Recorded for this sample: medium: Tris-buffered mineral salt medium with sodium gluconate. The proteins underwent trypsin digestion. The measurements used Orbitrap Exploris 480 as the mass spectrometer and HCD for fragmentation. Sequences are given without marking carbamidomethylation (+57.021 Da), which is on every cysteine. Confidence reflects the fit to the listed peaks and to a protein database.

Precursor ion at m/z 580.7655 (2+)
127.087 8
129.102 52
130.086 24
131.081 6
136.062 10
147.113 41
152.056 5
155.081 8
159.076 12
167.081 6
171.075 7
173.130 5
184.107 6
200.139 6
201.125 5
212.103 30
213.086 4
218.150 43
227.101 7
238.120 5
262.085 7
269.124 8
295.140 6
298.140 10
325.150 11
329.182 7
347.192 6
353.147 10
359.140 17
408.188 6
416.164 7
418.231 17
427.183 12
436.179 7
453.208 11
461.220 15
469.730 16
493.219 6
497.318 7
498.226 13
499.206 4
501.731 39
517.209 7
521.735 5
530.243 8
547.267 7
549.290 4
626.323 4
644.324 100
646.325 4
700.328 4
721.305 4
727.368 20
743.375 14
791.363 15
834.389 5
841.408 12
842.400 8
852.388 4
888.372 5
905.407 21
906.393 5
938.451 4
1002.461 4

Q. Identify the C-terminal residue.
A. The residue is lysine (K).

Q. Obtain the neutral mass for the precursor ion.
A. By the relation M = (m/z − 1.00728) × 2, M is 1159.516 Da.

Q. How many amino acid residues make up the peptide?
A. The peptide has 11 residues.

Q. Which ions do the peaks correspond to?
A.
- 147.113: y1
- 218.150: y2
- 347.192: y3
- 418.231: y4
- 547.267: y5
- 644.324: y6
- 791.363: y7
- 905.407: y8
- 453.208: y8++
- 1002.461: y9
- 501.731: y9++
- 530.243: y10++
- 159.076: b2
- 517.209: b5
- 129.102: y1-H2O
- 130.086: y1-NH3
- 200.139: y2-H2O
- 201.125: y2-NH3
- 329.182: y3-H2O
- 626.323: y6-H2O
- 841.408: y8-CH4SO
- 888.372: y8-NH3
- 469.730: y9-CH4SO++
- 493.219: y9-NH3++
- 521.735: y10-NH3++
- 238.120: b3-H2O
- 353.147: b4-NH3
- 131.081: a2
- 127.087: GP-CO internal
- 155.081: GP internal
- 184.107: PN-CO internal
- 212.103: PN internal
- 227.101: PE internal
- 262.085: NM[Oxidation] internal
- 269.124: GPN internal
- 298.140: PEA internal
- 359.140: PNM[Oxidation] internal
- 427.183: PEAE internal

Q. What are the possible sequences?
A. TGPNM[Oxidation]PEAEAK
Match confidence: 99%

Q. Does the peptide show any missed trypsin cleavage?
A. Missed sites: 0.

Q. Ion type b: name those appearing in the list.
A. b2 and b5.

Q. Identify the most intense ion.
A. The signal at m/z 644.324 is annotated y6: the last 6 residues (PEAEAK), charge 1+.

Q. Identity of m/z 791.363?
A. m/z 791.363 is identified as y7, representing the last 7 residues (MPEAEAK), charge 1+.